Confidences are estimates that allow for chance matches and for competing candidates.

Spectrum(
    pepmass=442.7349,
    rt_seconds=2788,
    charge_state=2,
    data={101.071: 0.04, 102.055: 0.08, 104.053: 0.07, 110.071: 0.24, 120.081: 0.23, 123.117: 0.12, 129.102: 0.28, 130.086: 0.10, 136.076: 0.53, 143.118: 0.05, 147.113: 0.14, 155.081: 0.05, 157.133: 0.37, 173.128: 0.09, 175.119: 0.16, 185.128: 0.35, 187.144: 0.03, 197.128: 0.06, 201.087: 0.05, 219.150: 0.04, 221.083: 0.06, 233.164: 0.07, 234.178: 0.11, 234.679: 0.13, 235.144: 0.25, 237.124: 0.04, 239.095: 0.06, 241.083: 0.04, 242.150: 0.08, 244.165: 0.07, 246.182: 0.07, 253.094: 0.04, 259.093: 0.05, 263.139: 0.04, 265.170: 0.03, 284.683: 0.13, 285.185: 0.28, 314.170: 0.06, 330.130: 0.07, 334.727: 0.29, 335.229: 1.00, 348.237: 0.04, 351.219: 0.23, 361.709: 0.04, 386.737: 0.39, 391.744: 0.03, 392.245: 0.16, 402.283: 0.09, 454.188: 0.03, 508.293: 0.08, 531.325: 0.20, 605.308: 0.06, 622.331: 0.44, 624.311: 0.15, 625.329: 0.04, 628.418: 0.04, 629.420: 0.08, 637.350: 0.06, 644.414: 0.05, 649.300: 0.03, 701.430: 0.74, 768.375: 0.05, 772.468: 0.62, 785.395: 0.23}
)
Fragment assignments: y1+ = 175.119; y4+ = 508.293; y5+ = 622.331; y6+ = 785.395; b2+ = 263.139; y5-NH3+ = 605.308; y6-NH3+ = 768.375; a2+ = 235.144; imm. F = 120.081; imm. Y = 136.076
Candidate: VYNSFVR (0.95)
Molecular formula: C41H61N11O11
Calculated mass: 883.4552 Da
Intensity explained: 21%
Bond coverage: 4 of 6
Measured neutral mass: 883.455 Da
Order taken from the database: S4-V6

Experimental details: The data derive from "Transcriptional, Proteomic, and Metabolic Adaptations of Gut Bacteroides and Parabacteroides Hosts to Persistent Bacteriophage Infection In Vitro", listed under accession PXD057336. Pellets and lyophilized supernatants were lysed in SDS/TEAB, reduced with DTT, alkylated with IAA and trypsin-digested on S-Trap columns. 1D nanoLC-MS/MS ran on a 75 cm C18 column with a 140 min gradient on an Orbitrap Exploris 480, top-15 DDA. Cleaved with trypsin. These are HCD spectra acquired on Orbitrap Exploris 480.